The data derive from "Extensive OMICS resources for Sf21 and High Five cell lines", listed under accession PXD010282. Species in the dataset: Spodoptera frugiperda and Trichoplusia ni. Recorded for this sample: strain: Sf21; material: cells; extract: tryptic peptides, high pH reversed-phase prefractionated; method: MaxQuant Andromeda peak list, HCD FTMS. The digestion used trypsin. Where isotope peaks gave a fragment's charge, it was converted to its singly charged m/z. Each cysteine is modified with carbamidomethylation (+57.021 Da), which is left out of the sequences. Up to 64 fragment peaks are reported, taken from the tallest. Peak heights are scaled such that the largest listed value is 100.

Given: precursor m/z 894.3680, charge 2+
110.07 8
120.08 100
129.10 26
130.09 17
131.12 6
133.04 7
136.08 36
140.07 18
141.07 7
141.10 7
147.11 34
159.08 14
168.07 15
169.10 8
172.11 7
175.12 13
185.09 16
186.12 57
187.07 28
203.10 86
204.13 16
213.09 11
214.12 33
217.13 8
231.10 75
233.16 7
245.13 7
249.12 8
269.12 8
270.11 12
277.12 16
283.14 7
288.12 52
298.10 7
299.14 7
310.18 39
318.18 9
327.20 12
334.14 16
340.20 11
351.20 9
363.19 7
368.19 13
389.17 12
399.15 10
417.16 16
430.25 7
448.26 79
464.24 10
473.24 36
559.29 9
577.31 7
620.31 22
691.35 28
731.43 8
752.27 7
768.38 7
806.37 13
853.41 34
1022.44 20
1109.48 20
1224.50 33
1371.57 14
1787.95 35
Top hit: TEGEFN(+0.98)STDDAFYYK
Match confidence: 0.99
Elemental formula: C80H106N16O31
Theoretical neutral mass: 1786.7210 Da
Share of listed intensity explained: 60%
Bond coverage: 12 of 14
Organism: Spodoptera frugiperda
Residues whose order the peaks leave open: T1-E2, T8-D9
Peak assignments: {"y1+ +K": 147.11, "y2+ +Y": 310.18, "y3+ +Y": 473.24, "y4+ +F": 620.31, "y5+ +A": 691.35, "y6+ +D": 806.37, "y8+ +TD": 1022.44, "y9+ +S": 1109.48, "y10+ +N(+0.98)": 1224.50, "y11+ +F": 1371.57, "b2+ +TE": 231.10, "b3+ +G": 288.12, "b4+ +E": 417.16, "y1-H2O+": 129.10, "y1-NH3+": 130.09, "b2-H2O+": 213.09, "b3-H2O+": 270.11, "b4-H2O+": 399.15, "a2+": 203.10, "a4+": 389.17, "int. EG-CO": 159.08, "int. EG": 187.07, "int. EF-CO": 249.12, "int. EF": 277.12, "int. GEF": 334.14, "imm F": 120.08, "imm Y": 136.08}